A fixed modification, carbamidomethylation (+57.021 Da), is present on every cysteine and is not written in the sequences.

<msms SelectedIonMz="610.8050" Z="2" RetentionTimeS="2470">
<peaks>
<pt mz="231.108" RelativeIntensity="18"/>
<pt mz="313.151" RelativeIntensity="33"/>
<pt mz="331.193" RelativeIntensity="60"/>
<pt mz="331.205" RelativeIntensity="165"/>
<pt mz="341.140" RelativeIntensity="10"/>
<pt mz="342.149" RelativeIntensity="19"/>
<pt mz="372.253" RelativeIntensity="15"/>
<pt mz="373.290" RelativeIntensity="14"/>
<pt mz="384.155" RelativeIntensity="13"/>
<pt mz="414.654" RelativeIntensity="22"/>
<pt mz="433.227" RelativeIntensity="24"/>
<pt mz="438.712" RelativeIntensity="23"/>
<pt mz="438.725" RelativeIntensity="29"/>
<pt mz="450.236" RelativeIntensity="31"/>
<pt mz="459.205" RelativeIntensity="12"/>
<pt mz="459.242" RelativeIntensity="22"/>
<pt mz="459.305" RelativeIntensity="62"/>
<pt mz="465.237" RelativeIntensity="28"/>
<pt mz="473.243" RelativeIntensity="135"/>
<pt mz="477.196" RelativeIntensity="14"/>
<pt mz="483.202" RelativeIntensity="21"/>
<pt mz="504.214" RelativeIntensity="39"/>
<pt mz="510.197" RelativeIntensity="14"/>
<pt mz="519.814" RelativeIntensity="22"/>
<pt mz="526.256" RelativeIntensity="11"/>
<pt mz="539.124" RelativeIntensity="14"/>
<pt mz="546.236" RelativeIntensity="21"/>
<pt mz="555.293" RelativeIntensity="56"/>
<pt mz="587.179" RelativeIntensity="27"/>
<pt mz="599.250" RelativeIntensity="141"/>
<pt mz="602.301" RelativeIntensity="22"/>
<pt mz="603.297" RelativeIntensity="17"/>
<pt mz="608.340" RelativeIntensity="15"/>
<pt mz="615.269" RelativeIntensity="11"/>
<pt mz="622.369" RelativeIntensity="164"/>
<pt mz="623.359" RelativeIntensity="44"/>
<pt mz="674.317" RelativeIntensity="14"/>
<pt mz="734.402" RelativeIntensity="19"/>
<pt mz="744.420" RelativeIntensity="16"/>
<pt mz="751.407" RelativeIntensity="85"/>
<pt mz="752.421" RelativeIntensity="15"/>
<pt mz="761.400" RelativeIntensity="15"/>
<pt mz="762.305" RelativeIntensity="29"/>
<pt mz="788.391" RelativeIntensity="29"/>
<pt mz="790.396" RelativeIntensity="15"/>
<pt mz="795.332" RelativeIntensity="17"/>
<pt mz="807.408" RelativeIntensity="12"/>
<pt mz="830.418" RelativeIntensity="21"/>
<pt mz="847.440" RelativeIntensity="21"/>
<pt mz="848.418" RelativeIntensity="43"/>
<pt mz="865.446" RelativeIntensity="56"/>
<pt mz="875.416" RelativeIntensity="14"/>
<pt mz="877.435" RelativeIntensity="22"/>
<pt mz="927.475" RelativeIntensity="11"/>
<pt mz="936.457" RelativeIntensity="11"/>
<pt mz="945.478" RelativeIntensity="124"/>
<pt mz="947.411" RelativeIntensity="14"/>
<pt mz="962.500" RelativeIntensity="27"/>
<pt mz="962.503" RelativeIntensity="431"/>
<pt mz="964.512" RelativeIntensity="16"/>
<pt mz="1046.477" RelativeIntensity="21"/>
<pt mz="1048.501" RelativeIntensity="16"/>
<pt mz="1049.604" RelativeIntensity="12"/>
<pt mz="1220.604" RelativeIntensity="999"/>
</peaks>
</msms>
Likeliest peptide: (-17.03)-QFPNEYKGVR
Chance of being right: 99%
Molecular formula: C56H81N15O16 | Calculated mass: 1219.5986 Da | Mass error: -2.6 ppm | Intensity explained: 74% | Bond coverage: 9 of 9 | Protein match: Susd and RagB outer membrane lipoprotein (SAMN05444388_10227, A0A1M5IBB6) | Location: 310-319 | Taxon: Flavobacterium johnsoniae | Order not shown by the fragments: none
Marked peaks:
- prec, 1220.60
- y_8, 962.50
- y_3, 331.21
- y_5, 622.37
- b_5, 599.25
- y_8-NH3 2+, 473.24
- y_8-NH3, 945.48
- y_6, 751.41
- y_4, 459.31
- y_9 2+, 555.29
- y_7, 865.45
- y_7-NH3, 848.42
- b_6, 762.31
- y_7 2+, 433.23
- prec-NH3 2+, 602.30
- y_7-H2O, 847.44
- b_9, 1046.48
- a_2, 231.11
- b_8, 947.41

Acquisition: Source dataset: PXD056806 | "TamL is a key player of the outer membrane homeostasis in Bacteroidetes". This sample is of Flavobacterium johnsoniae origin. Sample details: medium: CYE medium. The digestion used trypsin. The experiment used timsTOF Pro as its mass spectrometer.